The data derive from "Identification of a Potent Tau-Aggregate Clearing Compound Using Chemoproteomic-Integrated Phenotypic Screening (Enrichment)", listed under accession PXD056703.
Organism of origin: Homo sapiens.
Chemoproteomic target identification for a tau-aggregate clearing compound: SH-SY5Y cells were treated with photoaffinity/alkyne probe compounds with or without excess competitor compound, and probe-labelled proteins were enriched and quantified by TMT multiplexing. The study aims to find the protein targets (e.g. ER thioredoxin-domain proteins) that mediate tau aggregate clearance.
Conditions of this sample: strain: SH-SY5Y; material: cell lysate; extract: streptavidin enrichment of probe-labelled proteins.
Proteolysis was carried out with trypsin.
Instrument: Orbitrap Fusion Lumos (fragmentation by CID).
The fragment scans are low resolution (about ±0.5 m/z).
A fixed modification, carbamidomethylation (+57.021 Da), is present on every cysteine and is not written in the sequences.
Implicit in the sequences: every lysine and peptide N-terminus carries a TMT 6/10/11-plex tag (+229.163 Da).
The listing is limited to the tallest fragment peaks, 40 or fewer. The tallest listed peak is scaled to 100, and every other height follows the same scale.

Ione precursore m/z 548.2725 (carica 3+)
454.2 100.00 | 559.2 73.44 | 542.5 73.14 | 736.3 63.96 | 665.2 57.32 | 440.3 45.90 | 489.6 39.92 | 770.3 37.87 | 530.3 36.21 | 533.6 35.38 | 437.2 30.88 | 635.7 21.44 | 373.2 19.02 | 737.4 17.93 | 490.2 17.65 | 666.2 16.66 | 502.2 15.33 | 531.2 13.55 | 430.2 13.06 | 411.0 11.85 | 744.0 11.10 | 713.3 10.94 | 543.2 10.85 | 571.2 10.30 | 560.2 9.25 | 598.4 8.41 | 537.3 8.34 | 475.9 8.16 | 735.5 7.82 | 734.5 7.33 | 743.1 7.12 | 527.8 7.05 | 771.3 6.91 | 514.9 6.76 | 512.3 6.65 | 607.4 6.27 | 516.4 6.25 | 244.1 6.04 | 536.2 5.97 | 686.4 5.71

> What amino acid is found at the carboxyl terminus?
Residue: arginine (R).

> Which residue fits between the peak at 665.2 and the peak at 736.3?
It works out to 71.1, which fits alanine (A) (residue mass 71.0).

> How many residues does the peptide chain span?
Number of residues: 13.

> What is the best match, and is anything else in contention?
AEEPGGHAYETPR
Estimated probability: 99%
Other possibilities: none found

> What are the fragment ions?
b7^2 at 454.2, b3 at 559.2, y6 at 736.3, y5 at 665.2, b8^2 at 489.6, b6 at 770.3, y7^2 at 437.2, b10^2 at 635.7, y3 at 373.2, y6 M+1 at 737.4, y5 M+1 at 666.2, y4 at 502.2, b2 at 430.2, b5 at 713.3, y10^2 at 543.2, b9^2 at 571.2, b3 M+1 at 560.2, y11-H2O^2 at 598.4, b6 M+1 at 771.3, y11^2 at 607.4, b11^2 at 686.4